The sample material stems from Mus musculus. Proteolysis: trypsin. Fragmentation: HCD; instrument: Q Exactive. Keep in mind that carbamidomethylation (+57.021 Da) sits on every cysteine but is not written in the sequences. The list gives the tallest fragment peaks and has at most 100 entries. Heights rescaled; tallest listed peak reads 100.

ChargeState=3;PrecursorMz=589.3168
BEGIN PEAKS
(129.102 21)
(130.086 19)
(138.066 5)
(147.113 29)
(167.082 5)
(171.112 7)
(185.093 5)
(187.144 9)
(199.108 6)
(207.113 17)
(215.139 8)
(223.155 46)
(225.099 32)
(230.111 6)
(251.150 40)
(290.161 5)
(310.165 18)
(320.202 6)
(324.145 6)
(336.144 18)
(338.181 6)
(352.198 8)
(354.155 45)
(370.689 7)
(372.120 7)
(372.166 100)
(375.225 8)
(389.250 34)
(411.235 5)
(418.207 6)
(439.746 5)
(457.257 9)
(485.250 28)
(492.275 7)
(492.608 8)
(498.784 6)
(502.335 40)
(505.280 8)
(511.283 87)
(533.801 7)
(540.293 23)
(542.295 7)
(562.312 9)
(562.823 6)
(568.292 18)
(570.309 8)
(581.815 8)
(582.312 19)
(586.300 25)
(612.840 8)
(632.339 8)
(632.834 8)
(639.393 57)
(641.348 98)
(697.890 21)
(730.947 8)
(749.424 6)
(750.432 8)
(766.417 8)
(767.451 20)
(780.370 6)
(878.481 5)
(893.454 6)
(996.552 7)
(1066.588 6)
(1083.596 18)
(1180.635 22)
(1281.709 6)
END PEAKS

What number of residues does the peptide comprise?
It contains 14 residues.

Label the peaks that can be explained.
ion	m/z
y1 +K	147.113
y2 +K[GG]	389.250
y3 +L	502.335
y4 +H	639.393
y4²⁺	320.202
y5 +Q	767.451
y7 +TQ	996.552
y7²⁺	498.784
y8 +S	1083.596
y8²⁺	542.295
y9 +P	1180.635
y10²⁺ +T	641.348
y11²⁺ +I	697.890
y12²⁺ +H	766.417
y12³⁺	511.283
y13³⁺ +S	540.293
b3 +FSH	372.166
b4 +I	485.250
b5 +T	586.300
y1-H2O	129.102
y1-NH3	130.086
y5-NH3	750.432
y6-NH3	878.481
y6-NH3²⁺	439.746
y9-H2O²⁺	581.815
y9-NH3²⁺	582.312
y10-H2O²⁺	632.339
y10-NH3²⁺	632.834
b3-H2O	354.155
b5-H2O	568.292
a2	207.113
a4	457.257
int. PS-H2O	167.082
int. TP-CO	171.112
int. PS	185.093
int. IT-CO	187.144
int. TP	199.108
int. IT	215.139
int. HI-CO	223.155
int. SH	225.099
int. TQ	230.111
int. HI	251.150
int. SHI	338.181
int. HIT	352.198

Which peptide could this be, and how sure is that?
FSHITPSTQQHLK[GG]K
Posterior probability: 99%